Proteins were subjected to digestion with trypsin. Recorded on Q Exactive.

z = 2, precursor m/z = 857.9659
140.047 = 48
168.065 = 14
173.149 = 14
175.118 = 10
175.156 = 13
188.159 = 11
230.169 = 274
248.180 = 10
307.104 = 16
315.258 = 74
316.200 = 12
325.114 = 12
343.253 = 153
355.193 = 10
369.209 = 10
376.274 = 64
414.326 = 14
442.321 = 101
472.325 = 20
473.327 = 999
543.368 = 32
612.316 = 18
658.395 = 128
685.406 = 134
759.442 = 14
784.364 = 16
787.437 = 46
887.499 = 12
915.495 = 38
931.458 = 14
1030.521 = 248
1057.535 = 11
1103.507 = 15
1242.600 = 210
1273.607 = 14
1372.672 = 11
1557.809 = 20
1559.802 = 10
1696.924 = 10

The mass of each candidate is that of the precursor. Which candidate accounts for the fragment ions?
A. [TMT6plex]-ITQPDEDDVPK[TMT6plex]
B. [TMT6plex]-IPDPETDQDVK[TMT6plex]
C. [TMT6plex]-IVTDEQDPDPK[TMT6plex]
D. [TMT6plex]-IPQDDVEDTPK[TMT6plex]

Candidate C: [TMT6plex]-IVTDEQDPDPK[TMT6plex]. Matched b and y ion counts: 5 for A, 3 for B, 14 for C and 5 for D.

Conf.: 99%
Ion assignments:
  230.169 intact tag
  315.258 a1
  343.253 b1
  376.274 y1
  414.326 a2
  442.321 b2
  473.327 y2
  543.368 b3
  658.395 b4
  685.406 y4
  759.442 a5
  787.437 b5
  887.499 a6
  915.495 b6
  1030.521 b7
  1057.535 y7
  1242.600 b9
  1273.607 y9
  1372.672 y10